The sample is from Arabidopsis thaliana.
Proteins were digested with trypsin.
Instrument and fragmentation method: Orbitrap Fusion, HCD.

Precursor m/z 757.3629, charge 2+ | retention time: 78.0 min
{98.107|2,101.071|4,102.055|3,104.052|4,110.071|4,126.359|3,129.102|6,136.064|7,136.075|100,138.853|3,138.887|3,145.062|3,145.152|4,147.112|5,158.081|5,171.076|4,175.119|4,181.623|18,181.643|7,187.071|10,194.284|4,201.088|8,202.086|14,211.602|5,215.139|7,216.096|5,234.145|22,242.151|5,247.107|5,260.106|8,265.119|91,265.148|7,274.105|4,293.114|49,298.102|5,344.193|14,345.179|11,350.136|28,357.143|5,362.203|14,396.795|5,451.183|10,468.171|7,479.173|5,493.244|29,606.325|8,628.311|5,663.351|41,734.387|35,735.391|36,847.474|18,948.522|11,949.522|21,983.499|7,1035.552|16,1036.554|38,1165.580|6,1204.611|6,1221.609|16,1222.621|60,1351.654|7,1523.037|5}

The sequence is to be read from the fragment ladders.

For precursor m/z 757.3629 and charge 2+: neutral mass 1512.711 Da.

y series, C-terminal end first, starting from the mass of water plus a proton (19.018):
y1 147.112: +128.094 = K
y2 234.145: +87.033 = S
y3 362.203: +128.058 = Q
y4 493.244: +131.041 = M
y5 606.325: +113.081 = L/I
y6 663.351: +57.026 = G
y7 734.387: +71.036 = A
y8 847.474: +113.087 = L/I
y9 948.522: +101.048 = T
y10 1035.552: +87.030 = S
y12 1221.609: +186.057 = a gap consistent with A + D, or E + G
Mass difference, last y ion to MH+: 292.11 = a gap consistent with E + Y

Stepping through the b ions from the N-terminus, beginning from a proton (1.007):
b2 293.114: +292.107 = a gap consistent with E + Y
b3 350.136: +57.022 = G
b4 479.173: +129.037 = E

The steps fix <gap 292.107>GESTLAGLMQSK, where a mass stands for residues that they leave open. L = Leu or Ile.

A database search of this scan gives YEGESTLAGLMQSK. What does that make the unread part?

YE weighs 292.106, for the gap of 292.107.
Total: 1512.713 Da calculated, 1512.711 Da from the precursor.

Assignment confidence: 99%
Assigned peaks:
mz,ion
136.075,immonium Y
265.119,a2+
293.114,b2+
663.351,y6+
734.387,y7+
493.244,y4+
350.136,b3+
234.145,y2+
847.474,y8+
1035.552,y10+
1221.609,y12+
362.203,y3+
344.193,y3-H2O+
948.522,y9+
345.179,y3-NH3+
451.183,a4+
187.071,int. EG
260.106,int. MQ
606.325,y5+
215.139,int. TL
129.102,y1-H2O+
242.151,int. LAG
147.112,y1+
479.173,b4+
274.105,int. GES
104.052,immonium M
101.071,immonium Q
102.055,immonium E